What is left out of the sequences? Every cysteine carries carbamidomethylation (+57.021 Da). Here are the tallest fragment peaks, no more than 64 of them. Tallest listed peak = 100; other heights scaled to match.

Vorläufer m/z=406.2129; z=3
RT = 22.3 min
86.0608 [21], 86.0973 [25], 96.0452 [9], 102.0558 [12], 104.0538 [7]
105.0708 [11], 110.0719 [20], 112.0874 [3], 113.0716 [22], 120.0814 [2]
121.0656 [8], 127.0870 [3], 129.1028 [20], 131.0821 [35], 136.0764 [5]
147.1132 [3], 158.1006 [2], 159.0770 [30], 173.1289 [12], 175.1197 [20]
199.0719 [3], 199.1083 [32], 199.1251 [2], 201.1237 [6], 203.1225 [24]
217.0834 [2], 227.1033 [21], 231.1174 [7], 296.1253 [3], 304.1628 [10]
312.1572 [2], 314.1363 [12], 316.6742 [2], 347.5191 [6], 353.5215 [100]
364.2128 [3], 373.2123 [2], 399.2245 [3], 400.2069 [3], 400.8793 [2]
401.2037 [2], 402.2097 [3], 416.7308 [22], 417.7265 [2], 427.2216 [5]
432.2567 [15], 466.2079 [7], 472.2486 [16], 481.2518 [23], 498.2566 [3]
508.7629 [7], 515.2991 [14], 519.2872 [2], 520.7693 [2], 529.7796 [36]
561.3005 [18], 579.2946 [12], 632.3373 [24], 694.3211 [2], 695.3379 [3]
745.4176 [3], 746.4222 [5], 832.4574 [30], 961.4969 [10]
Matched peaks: y1 = 175.12; y2 = 304.16; y3 = 432.26; y4 = 561.30; y5 = 632.34; y5++ = 316.67; y6 = 745.42; y6++ = 373.21; y7 = 832.46; y7++ = 416.73; y8 = 961.50; y8++ = 481.25; y9++ = 529.78; y9+++ = 353.52; b2 = 159.08; y6-H2O++ = 364.21; y8-H2O++ = 472.25; y9-H2O++ = 520.77; a2 = 131.08; prec-H2O+++ = 400.21; internal SL-CO = 173.13; internal ES-H2O = 199.07; internal TP = 199.11; internal SL = 201.12; internal ES = 217.08; internal PE = 227.10; internal PES-H2O = 296.13; internal PES = 314.14; internal ESLA = 401.20; internal PESL = 427.22; internal PESLA = 498.26; immonium L/I = 86.10; immonium E = 102.06; immonium R-NH3 = 112.09
Peptide candidates:
  GTPESLAEKER 99%
Formula: C50H85N15O20
Monoisotopic mass: 1215.6095 Da
Precursor mass error: +6.0 ppm
Matched intensity: 70%
Observed mass: 1215.617 Da

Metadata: The sample derives from Homo sapiens. Recorded for this sample: treatment: SP1 motif DNA; method: label-free; reduction/alkylation: TCEP and MMTS. Proteolysis was carried out with trypsin. Fragmented using HCD.